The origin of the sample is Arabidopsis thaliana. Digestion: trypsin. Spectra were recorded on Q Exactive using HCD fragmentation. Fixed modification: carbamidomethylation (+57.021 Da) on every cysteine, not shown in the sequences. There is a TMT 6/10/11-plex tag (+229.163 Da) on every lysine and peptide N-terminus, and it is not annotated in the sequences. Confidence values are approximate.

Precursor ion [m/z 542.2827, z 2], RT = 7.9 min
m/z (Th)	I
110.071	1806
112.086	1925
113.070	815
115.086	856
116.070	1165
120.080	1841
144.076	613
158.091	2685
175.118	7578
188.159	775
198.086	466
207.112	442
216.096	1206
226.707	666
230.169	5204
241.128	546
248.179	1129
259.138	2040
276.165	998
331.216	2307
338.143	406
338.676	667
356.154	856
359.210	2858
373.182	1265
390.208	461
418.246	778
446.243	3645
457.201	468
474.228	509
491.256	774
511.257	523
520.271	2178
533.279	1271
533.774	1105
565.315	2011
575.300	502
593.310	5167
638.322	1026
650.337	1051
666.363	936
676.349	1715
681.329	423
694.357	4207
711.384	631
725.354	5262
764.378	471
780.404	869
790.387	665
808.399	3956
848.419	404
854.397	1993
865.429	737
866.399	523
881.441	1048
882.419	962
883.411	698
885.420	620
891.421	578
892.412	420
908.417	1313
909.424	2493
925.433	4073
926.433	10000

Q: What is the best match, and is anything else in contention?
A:
1) ESFTNTR - high, 99%

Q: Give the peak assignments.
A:
112.086	immonium R-NH3
120.080	immonium F
158.091	y1-NH3+
175.118	y1+
198.086	internal TN-H2O
216.096	internal TN
230.169	tag ion
259.138	y2-NH3+
276.165	y2+
331.216	a1+
359.210	b1+
373.182	y3-NH3+
390.208	y3+
418.246	a2+
446.243	b2+
474.228	y4-NH3+
491.256	y4+
533.279	precursor-H2O++
533.774	precursor-NH3++
565.315	a3+
575.300	b3-H2O+
593.310	b3+
638.322	y5+
666.363	a4+
676.349	b4-H2O+
694.357	b4+
725.354	y6+
780.404	a5+
790.387	b5-H2O+
808.399	b5+
892.412	b6-NH3+

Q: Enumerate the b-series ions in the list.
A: b1, b2, b3, b4 and b5.